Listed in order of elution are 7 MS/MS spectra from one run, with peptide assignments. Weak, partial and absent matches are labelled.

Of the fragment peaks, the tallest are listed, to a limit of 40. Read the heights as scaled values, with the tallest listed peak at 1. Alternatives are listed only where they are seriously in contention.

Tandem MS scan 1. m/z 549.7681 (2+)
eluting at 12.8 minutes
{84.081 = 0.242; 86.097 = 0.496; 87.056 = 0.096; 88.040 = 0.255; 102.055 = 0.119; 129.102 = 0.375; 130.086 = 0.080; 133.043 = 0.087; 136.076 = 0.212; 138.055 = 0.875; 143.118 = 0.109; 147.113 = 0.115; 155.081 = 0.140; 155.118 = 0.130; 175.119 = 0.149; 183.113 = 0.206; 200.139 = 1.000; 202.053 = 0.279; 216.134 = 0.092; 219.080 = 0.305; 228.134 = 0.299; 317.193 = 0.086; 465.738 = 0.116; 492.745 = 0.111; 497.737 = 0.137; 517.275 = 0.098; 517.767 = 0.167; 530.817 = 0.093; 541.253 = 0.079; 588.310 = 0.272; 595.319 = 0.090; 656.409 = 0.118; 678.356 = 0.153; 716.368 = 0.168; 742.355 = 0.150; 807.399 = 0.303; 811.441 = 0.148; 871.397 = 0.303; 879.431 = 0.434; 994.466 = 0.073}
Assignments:
y1	147.113
y4	595.319
y5	742.355
y6	871.397
y7 2+	492.745
b2	228.134
y1-H2O	129.102
y1-NH3	130.086
y5-CH4SO	678.356
y6-CH4SO	807.399
a1	87.056
a2	200.139
parent-CH4SO 2+	517.767
parent-NH3 2+	541.253
imm. K-NH3	84.081
imm. L/I	86.097
imm. E	102.055
imm. Y	136.076
Interpretation: NLEM[+15.9949]YREK
Chance of being right: 95%
Precursor error: +3.7 ppm

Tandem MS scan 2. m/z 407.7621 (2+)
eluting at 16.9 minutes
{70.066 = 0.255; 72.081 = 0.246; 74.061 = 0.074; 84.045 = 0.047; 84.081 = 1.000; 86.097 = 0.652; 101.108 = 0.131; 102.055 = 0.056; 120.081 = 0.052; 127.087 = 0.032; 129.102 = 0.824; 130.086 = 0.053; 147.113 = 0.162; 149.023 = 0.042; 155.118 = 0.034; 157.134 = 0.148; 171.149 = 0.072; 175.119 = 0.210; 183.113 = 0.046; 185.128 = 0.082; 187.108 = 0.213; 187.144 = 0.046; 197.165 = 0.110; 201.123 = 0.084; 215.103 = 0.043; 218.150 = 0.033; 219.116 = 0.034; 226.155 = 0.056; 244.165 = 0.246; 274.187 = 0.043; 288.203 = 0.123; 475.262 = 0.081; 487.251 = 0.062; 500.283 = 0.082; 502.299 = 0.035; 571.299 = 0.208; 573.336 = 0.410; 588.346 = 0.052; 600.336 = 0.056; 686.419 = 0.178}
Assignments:
y1	175.119
y4	502.299
y5	573.336
y6	686.419
a1	101.108
imm. V	72.081
imm. K-NH3	84.081
imm. L/I	86.097
Interpretation: KIAVLDR
Chance of being right: 40%
Competing matches: KLGVEIR (35%); other (25%)
The fragments do not clearly separate these candidates.

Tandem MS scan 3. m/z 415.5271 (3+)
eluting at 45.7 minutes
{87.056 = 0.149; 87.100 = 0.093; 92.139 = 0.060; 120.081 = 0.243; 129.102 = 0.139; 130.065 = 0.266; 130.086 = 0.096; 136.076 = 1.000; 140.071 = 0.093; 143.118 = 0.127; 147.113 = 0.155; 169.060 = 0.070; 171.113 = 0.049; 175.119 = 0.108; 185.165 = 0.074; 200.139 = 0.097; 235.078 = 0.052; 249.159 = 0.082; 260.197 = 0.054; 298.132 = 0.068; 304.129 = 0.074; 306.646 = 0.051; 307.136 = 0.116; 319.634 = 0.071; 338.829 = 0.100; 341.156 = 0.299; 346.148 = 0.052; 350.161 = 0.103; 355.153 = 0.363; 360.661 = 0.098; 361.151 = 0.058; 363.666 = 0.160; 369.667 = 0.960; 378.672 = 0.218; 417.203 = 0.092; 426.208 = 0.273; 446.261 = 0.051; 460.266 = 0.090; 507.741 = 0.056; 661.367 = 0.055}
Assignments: none made
Interpretation: no peptide assigned

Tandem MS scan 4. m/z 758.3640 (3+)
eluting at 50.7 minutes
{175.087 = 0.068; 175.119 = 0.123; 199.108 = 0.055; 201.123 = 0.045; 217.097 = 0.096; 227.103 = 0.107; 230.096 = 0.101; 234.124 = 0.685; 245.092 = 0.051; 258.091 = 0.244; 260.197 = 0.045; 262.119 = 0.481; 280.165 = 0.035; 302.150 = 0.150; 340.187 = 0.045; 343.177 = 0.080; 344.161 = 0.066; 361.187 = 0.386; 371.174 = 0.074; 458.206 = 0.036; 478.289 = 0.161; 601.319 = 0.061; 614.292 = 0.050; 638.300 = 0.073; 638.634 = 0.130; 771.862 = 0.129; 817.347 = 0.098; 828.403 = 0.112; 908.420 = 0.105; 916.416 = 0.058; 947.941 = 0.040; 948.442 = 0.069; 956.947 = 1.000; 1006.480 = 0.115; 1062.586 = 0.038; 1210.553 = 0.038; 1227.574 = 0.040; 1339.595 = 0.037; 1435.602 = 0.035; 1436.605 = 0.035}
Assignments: none made
Interpretation: unassigned

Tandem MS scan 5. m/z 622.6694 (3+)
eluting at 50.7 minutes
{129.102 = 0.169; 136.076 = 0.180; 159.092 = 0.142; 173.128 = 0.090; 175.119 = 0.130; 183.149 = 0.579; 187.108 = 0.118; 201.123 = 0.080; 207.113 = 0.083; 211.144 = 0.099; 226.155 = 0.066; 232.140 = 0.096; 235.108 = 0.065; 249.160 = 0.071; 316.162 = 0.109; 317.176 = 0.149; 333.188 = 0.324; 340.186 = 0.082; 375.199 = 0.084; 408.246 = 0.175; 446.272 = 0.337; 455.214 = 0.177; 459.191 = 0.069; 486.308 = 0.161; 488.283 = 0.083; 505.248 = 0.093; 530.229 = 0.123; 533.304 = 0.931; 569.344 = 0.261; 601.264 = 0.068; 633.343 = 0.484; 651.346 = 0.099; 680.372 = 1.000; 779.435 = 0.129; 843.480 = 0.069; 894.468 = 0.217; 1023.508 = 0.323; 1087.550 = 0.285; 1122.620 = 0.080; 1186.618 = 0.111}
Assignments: none made
Interpretation: unassigned

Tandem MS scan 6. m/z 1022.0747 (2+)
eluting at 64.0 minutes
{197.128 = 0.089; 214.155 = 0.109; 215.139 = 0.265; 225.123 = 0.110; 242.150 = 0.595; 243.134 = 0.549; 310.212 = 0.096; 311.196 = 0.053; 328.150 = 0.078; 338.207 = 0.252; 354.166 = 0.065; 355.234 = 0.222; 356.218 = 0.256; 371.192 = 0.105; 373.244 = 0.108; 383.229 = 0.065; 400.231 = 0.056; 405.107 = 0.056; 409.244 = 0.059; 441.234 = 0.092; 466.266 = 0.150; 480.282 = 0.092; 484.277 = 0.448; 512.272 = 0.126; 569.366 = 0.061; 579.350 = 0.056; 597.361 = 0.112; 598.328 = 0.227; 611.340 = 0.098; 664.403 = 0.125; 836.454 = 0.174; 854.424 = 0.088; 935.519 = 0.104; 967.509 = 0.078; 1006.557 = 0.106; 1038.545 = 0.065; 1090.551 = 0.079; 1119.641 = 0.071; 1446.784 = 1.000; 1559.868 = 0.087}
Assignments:
y3	409.244
y4	480.282
y6	664.403
y8	836.454
b2	243.134
y9-H2O 2+	466.266
b2-H2O	225.123
a2	215.139
internal AIG	242.150
internal PTE	328.150
internal LAIG	355.234
internal DAIA	371.192
internal IPTE	441.234
internal PTELA	512.272
Interpretation: ELVQIPTELAIGDAIAYVK
Chance of being right: 75%
Competing matches: other (25%)

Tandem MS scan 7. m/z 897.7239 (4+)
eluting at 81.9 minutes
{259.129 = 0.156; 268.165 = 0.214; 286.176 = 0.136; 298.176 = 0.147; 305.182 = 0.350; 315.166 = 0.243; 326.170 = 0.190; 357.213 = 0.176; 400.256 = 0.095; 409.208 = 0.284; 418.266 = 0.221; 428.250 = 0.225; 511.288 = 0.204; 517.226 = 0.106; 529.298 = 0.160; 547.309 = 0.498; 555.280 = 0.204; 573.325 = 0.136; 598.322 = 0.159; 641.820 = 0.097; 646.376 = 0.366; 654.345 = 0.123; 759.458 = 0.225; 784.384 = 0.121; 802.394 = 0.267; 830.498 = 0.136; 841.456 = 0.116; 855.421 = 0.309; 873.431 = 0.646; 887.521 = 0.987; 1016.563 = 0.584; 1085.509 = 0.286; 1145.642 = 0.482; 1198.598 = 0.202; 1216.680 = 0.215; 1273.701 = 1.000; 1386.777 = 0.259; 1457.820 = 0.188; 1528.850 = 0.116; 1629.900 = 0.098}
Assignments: none made
Interpretation: unknown

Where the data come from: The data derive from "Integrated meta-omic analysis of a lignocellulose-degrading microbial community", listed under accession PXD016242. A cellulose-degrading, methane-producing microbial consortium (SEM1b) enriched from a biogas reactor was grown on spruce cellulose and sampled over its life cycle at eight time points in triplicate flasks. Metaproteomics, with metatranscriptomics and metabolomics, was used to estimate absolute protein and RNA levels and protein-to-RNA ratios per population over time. Sample conditions: organism: SEM1b microbial consortium (Ruminiclostridium thermocellum, Coprothermobacter proteolyticus, Methanothermobacter thermautotrophicus and others); material: cells from culture; medium: spruce cellulose medium; time: 23 h. Protein cleavage by trypsin. The measurements used Q Exactive as the mass spectrometer and HCD for fragmentation.